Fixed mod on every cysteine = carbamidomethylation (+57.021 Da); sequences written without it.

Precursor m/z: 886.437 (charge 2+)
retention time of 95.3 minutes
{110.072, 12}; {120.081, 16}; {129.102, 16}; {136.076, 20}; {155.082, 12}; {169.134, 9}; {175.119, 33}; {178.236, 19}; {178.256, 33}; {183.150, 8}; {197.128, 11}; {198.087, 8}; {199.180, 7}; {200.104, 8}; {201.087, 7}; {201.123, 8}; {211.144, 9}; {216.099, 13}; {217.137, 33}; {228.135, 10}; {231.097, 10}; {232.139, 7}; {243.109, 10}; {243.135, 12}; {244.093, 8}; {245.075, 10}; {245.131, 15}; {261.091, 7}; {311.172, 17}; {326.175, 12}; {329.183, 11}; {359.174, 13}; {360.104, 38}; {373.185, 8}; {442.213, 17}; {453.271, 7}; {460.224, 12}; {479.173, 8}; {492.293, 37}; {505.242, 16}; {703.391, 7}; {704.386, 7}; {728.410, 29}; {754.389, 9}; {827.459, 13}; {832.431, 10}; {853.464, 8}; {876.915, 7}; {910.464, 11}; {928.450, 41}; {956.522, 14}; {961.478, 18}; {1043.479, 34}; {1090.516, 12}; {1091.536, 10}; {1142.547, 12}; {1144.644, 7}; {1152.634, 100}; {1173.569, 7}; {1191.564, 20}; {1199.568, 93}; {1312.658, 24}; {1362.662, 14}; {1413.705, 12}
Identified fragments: immonium F (120.081); immonium Y (136.076); y1 (175.119); a2 (217.137); b2 (245.131); LNT-18 internal (311.172); LNT internal (329.183); b3 (359.174); b4-18 (442.213); b4 (460.224); y4 (492.293); y8 (928.450); y9 (1043.479); y10 (1142.547); y11 (1199.568); y12 (1312.658); y13 (1413.705)
Peptide: MLNTIGVDTGYDFGLR, 99%
Modifications: none | Monoisotopic mass: 1770.8611 Da | Explained intensity: 41% | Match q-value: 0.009

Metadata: This one is from Moorella thermoacetica ATCC 39073. The sample: strain: ATCC 39073. Protein digestion was performed with trypsin. The peptide ions were fragmented by HCD; the mass spectrometer was Orbitrap Fusion Lumos.